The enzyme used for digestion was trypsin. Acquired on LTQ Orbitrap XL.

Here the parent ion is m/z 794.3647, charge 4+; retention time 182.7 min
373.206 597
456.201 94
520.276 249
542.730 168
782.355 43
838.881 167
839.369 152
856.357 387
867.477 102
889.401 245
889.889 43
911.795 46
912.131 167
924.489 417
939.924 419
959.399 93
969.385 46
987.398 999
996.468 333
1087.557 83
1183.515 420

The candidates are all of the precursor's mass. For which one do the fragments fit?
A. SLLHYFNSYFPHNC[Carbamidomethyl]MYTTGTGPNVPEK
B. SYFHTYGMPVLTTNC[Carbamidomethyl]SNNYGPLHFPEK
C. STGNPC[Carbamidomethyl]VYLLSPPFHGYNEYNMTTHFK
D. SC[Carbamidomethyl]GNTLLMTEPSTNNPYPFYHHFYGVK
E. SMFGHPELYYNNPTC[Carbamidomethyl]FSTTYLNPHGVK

SYFHTYGMPVLTTNC[Carbamidomethyl]SNNYGPLHFPEK, option B. How many b and y ions does each candidate match? 1 for A, 13 for B, 0 for C, 0 for D and 0 for E.

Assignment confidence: 90%
Marked peaks: y3+ at 373.206, y4+ at 520.276, b9++ at 542.730, y14++ at 838.881, b7+ at 856.357, y7+ at 867.477, y15++ at 889.401, y8+ at 924.489, y16++ at 939.924, b8-H2O+ at 969.385, b8+ at 987.398, y17++ at 996.468, y9+ at 1087.557, b10+ at 1183.515